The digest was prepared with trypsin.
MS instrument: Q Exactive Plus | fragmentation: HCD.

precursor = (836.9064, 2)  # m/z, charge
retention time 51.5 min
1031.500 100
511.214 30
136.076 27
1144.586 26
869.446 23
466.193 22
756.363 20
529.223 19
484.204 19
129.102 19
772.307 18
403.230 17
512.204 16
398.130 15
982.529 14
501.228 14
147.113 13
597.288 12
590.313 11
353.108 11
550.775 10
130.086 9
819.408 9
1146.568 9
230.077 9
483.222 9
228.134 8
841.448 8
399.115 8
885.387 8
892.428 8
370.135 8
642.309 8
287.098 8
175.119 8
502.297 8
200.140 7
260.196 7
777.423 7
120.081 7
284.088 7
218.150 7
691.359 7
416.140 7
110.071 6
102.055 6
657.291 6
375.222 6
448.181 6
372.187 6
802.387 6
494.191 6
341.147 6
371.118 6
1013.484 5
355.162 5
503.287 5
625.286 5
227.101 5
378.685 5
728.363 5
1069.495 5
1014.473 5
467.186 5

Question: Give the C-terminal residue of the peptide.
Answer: K = lysine.

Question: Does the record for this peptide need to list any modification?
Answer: Modifications to report: none.

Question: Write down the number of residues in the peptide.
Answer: 15 residues.

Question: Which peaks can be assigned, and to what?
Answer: 147.113 y1 +K | 260.196 y2 +L | 375.222 y3 +D | 503.287 y4 +Q | 590.313 y5 +S | 691.359 y6 +T | 819.408 y7 +Q | 1031.500 y9 +PD | 1144.586 y10 +L | 416.140 b4 | 529.223 b5 +I | 642.309 b6 +L | 129.102 y1-H2O | 130.086 y1-NH3 | 802.387 y7-NH3 | 1013.484 y9-H2O | 1014.473 y9-NH3 | 284.088 b3-H2O | 398.130 b4-H2O | 399.115 b4-NH3 | 511.214 b5-H2O | 512.204 b5-NH3 | 625.286 b6-NH3 | 102.055 a1 | 501.228 a5 | 200.140 NI-CO internal | 228.134 NI internal | 230.077 DN internal | 287.098 GDN internal | 341.147 PDQ internal

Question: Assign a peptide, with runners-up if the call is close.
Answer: EGDNILPDQTSQDLK - very high, 99%
Further peaks fit a co-eluting peptide: TSRPENAIIYNNNEDFQVGQAK (3+), giving 218.150 y2 | 403.230 y4 | 502.297 y5 | 756.363 b7 | 777.423 y7 | 869.446 b8 | 982.529 b9